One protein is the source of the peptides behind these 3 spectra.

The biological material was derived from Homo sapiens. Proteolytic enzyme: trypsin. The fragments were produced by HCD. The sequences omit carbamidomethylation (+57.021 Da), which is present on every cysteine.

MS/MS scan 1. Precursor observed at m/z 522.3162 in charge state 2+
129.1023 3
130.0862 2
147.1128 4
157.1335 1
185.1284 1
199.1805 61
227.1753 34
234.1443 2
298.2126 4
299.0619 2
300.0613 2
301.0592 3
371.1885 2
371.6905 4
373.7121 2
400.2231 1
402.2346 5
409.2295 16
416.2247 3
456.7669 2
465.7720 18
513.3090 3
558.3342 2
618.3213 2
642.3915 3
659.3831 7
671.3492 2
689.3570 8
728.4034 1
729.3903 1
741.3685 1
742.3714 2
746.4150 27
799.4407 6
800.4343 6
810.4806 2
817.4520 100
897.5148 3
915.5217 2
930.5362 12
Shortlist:
  LLASTRPASK 99%
Labelled peaks:
129.1023 3 y1-H2O
130.0862 2 y1-NH3
147.1128 4 y1
157.1335 1 int(LA-CO)
185.1284 1 int(LA)
199.1805 61 a2
227.1753 34 b2
234.1443 2 y2
298.2126 4 b3
299.0619 2 ?
300.0613 2 ?
301.0592 3 ?
371.1885 2 ?
371.6905 4 ?
373.7121 2 y7^2+
400.2231 1 y8-H2O^2+
402.2346 5 y4
409.2295 16 y8^2+
416.2247 3 int(ASTR)
456.7669 2 y9-H2O^2+
465.7720 18 y9^2+
513.3090 3 prec-H2O^2+
558.3342 2 y5
618.3213 2 ?
642.3915 3 b6
659.3831 7 y6
671.3492 2 ?
689.3570 8 ?
728.4034 1 y7-H2O
729.3903 1 y7-NH3
741.3685 1 ?
742.3714 2 ?
746.4150 27 y7
799.4407 6 y8-H2O
800.4343 6 ?
810.4806 2 b8
817.4520 100 y8
897.5148 3 b9
915.5217 2 ?
930.5362 12 y9

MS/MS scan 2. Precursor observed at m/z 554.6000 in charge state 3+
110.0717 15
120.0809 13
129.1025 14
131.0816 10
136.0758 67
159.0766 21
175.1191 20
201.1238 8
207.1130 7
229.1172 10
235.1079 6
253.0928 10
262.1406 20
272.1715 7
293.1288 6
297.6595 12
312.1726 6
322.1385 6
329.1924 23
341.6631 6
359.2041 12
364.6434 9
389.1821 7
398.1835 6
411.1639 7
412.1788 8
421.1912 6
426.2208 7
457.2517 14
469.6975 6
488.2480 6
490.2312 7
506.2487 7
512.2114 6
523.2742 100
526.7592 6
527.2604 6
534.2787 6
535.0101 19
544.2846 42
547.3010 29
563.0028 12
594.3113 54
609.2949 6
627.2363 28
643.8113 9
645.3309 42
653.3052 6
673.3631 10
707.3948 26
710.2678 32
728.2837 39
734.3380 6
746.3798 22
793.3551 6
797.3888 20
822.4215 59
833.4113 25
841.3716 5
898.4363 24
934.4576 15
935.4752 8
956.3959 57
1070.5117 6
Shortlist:
  TGYSFTATSTTSQGPR 99%
Labelled peaks:
110.0717 15 ?
120.0809 13 immonium F
129.1025 14 ?
131.0816 10 a2
136.0758 67 immonium Y
159.0766 21 b2
175.1191 20 y1
201.1238 8 ?
207.1130 7 ?
229.1172 10 ?
235.1079 6 ?
253.0928 10 ?
262.1406 20 ?
272.1715 7 y2
293.1288 6 ?
297.6595 12 ?
312.1726 6 ?
322.1385 6 b3
329.1924 23 y3
341.6631 6 ?
359.2041 12 ?
364.6434 9 ?
389.1821 7 ?
398.1835 6 ?
411.1639 7 ?
412.1788 8 ?
421.1912 6 ?
426.2208 7 ?
457.2517 14 y4
469.6975 6 ?
488.2480 6 ?
490.2312 7 ?
506.2487 7 ?
512.2114 6 ?
523.2742 100 ?
526.7592 6 ?
527.2604 6 y5-NH3
534.2787 6 ?
535.0101 19 ?
544.2846 42 y5
547.3010 29 ?
563.0028 12 ?
594.3113 54 ?
609.2949 6 ?
627.2363 28 ?
643.8113 9 ?
645.3309 42 y6
653.3052 6 ?
673.3631 10 ?
707.3948 26 ?
710.2678 32 ?
728.2837 39 ?
734.3380 6 ?
746.3798 22 y7
793.3551 6 ?
797.3888 20 ?
822.4215 59 ?
833.4113 25 y8
841.3716 5 ?
898.4363 24 ?
934.4576 15 y9
935.4752 8 ?
956.3959 57 ?
1070.5117 6 ?

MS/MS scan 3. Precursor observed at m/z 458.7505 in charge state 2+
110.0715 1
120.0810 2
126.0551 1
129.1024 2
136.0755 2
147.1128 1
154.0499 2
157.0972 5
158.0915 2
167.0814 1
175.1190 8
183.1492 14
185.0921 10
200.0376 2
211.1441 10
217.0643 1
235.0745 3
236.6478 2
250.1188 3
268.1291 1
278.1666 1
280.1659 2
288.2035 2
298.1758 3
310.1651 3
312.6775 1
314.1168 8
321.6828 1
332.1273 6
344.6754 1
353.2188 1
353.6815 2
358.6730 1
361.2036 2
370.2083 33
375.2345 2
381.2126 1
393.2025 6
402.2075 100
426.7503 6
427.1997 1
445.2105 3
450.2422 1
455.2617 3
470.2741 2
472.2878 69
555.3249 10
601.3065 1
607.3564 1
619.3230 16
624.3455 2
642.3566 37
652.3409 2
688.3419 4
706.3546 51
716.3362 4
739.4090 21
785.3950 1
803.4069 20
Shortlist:
  LPSM[Oxidation]PSIR 99%
Labelled peaks:
110.0715 1 ?
120.0810 2 ?
126.0551 1 ?
129.1024 2 ?
136.0755 2 ?
147.1128 1 ?
154.0499 2 ?
157.0972 5 int(PS-CO)
158.0915 2 y1-NH3
167.0814 1 int(PS-H2O)
175.1190 8 y1
183.1492 14 a2
185.0921 10 int(PS)
200.0376 2 ?
211.1441 10 b2
217.0643 1 int(SM[Oxidation]-H2O)
235.0745 3 int(SM[Oxidation])
236.6478 2 y4^2+
250.1188 3 ?
268.1291 1 ?
278.1666 1 y5-CH4SO^2+
280.1659 2 b3-H2O
288.2035 2 y2
298.1758 3 b3
310.1651 3 y5^2+
312.6775 1 ?
314.1168 8 int(PSM[Oxidation]-H2O)
321.6828 1 y6-CH4SO^2+
332.1273 6 int(PSM[Oxidation])
344.6754 1 y6-H2O^2+
353.2188 1 ?
353.6815 2 y6^2+
358.6730 1 ?
361.2036 2 ?
370.2083 33 y7-CH4SO^2+
375.2345 2 y3
381.2126 1 b4-CH4SO
393.2025 6 y7-H2O^2+
402.2075 100 y7^2+
426.7503 6 prec-CH4SO^2+
427.1997 1 b4-H2O
445.2105 3 b4
450.2422 1 ?
455.2617 3 y4-NH3
470.2741 2 ?
472.2878 69 y4
555.3249 10 y5-CH4SO
601.3065 1 y5-H2O
607.3564 1 ?
619.3230 16 y5
624.3455 2 ?
642.3566 37 y6-CH4SO
652.3409 2 ?
688.3419 4 y6-H2O
706.3546 51 y6
716.3362 4 ?
739.4090 21 y7-CH4SO
785.3950 1 y7-H2O
803.4069 20 y7

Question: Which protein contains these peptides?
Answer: Trem-like transcript 2 protein (TREML2, Q5T2D2).

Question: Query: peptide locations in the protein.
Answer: LLASTRPASK (178-187), TGYSFTATSTTSQGPR (188-203), LPSMPSIR (255-262).

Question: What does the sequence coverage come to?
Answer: The coverage comes to 34 of 321 residues, or 11%.